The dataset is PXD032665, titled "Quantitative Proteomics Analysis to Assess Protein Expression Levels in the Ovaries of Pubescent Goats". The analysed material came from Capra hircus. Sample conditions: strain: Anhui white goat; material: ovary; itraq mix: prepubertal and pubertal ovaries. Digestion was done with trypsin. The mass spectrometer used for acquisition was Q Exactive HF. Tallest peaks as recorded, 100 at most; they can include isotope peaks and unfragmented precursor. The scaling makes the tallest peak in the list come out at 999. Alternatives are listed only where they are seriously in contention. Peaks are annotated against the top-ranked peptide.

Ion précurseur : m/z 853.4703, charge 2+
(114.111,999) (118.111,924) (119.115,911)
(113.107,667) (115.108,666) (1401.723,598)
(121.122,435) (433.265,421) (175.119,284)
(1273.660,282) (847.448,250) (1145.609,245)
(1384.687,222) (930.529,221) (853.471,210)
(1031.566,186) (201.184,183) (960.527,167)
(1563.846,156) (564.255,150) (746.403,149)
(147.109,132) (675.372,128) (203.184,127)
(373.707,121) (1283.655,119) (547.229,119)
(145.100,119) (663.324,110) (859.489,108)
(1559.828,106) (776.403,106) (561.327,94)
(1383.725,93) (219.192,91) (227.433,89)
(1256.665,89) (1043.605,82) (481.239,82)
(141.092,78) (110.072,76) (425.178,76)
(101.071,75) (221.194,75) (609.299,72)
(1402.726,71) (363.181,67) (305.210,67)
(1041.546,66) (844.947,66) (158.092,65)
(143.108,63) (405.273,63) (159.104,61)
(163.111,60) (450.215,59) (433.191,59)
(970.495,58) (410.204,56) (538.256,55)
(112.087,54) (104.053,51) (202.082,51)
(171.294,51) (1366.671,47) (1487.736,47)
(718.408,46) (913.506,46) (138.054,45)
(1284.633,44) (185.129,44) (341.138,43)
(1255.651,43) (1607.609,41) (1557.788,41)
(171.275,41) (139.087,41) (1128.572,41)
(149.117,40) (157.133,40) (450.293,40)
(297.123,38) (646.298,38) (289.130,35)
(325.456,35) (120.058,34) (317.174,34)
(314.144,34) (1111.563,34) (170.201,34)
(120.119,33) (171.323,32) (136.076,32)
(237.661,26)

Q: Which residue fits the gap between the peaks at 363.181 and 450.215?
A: With a residue mass of 87.032, serine (S) matches the gap of 87.034.

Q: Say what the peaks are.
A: 101.071 = imm. Q, 104.053 = imm. M, 112.087 = imm. R-NH3, 113.107 = reporter ion, 114.111 = reporter ion, 115.108 = reporter ion, 118.111 = reporter ion, 119.115 = reporter ion, 120.119 = reporter ion, 121.122 = reporter ion, 157.133 = internal-AL-CO, 158.092 = y1-NH3, 175.119 = y1, 185.129 = internal-AL, 202.082 = internal-NS, 289.130 = y2-NH3, 305.210 = intact tag, 314.144 = internal-QNA, 363.181 = y3, 405.273 = a1, 433.191 = y4-NH3, 433.265 = b1, 450.215 = y4, 547.229 = y5-NH3, 561.327 = b2, 564.255 = y5, 646.298 = y6-NH3, 663.324 = y6, 675.372 = b3, 746.403 = b4, 776.403 = y7, 844.947 = p-NH3 2+, 847.448 = y8, 853.471 = p 2+, 859.489 = b5, 913.506 = b6-NH3, 930.529 = b6, 960.527 = y9, 1031.566 = y10, 1043.605 = b7, 1128.572 = y11-NH3, 1145.609 = y11, 1255.651 = y12-H2O, 1273.660 = y12, 1383.725 = b11-NH3

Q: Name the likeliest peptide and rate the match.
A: [iTRAQ8plex]-QQNALAIVNSGMR
ID confidence: firm, 99%

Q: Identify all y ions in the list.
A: y1, y3, y4, y5, y6, y7, y8, y9, y10, y11 and y12.

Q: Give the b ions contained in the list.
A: b1, b2, b3, b4, b5, b6 and b7.